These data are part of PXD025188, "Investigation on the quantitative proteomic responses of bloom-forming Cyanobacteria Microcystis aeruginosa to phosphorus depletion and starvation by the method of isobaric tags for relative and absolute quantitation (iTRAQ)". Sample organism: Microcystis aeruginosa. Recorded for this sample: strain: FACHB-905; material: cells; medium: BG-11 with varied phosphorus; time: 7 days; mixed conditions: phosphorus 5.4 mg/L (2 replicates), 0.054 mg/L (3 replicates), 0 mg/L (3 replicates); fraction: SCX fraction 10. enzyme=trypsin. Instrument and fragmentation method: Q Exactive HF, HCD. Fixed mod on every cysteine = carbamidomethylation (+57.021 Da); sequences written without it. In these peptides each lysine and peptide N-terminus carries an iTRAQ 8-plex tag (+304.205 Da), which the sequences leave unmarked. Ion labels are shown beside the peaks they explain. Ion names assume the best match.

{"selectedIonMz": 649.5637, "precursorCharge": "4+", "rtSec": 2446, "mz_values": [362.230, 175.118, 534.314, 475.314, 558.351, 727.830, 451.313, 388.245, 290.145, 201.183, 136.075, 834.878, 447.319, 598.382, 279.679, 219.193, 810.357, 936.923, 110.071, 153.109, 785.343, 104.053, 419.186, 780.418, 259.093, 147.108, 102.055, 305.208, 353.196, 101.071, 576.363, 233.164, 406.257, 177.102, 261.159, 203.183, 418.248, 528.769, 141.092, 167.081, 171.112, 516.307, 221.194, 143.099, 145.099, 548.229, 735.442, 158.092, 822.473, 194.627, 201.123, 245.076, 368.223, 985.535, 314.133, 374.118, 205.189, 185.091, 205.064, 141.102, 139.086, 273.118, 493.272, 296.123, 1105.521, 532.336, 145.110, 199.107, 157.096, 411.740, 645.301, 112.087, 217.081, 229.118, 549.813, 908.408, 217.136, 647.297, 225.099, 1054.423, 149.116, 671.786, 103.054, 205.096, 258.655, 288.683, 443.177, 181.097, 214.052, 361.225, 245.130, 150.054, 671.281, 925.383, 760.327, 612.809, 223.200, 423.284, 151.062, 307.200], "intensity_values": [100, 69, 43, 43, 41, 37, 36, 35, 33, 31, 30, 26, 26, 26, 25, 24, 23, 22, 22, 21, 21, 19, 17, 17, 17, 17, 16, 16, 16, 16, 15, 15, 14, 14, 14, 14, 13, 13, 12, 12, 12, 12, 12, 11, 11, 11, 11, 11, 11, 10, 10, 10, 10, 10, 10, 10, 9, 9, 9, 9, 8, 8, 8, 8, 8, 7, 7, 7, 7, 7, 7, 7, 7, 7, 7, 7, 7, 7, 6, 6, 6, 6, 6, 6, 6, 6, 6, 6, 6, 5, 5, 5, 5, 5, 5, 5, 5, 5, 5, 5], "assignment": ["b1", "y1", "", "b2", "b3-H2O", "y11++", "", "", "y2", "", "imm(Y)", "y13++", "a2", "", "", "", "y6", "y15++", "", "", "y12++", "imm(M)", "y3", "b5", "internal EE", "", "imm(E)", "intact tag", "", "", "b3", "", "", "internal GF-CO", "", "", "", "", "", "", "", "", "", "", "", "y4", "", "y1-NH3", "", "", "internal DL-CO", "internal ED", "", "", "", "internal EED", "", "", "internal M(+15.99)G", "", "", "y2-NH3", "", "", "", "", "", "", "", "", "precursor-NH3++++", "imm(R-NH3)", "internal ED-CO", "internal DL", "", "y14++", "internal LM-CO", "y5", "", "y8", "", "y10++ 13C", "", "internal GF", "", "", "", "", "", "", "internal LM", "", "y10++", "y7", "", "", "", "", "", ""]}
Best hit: GITM(+15.99)GFVDLMREDYVEEDR
Reliability: 99%
Next best: none found
Modified residues: oxidation on M4 | Elemental formula: C104[13C]7H175N28[15N]O38S2 | Calculated monoisotopic mass: 2594.2299 Da | Share of listed intensity explained: 51% | Bonds covered: 17 of 18 | Protein match: Ribulose bisphosphate carboxylase large chain (cbbL, B0JVL8) | Residues: 336-354 | Taxon: Microcystis aeruginosa | Observed mass: 2594.226 Da | Stretches of unproven order: M10-R11